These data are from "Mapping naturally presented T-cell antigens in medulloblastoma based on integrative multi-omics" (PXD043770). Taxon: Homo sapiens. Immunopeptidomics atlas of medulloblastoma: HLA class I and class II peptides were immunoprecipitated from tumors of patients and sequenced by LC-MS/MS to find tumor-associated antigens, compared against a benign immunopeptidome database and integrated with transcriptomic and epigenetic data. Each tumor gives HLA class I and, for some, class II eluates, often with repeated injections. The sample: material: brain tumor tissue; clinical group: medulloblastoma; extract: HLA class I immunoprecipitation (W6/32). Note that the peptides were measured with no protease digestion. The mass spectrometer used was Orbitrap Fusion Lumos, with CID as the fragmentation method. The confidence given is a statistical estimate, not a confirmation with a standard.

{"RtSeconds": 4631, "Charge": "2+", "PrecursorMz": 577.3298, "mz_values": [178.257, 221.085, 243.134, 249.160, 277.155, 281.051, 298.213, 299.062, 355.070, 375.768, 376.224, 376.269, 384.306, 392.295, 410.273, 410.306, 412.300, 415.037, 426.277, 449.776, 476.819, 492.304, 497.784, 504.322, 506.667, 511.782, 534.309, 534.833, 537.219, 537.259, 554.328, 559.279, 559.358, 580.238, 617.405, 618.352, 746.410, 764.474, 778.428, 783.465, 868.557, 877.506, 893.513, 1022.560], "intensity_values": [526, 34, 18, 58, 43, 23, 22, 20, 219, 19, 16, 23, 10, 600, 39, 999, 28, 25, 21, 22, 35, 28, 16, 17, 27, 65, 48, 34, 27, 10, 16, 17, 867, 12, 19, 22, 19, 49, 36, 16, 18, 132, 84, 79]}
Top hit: YLVKIFEEL (confidence 90%)
PTMs: none
Formula: C57H88N10O15
Calculated mass: 1152.6431 Da
Explained intensity: 14%
Cleavages seen: 7 of 8
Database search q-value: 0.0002
Species: Homo sapiens
Peak identities:
  537.259 y4
  778.428 y6
  877.506 y7
  277.155 b2
  376.224 b3
  504.322 b4
  617.405 b5
  764.474 b6
  893.513 b7
  1022.560 b8
  511.782 b8++
  243.134 y2-H2O
  249.160 a2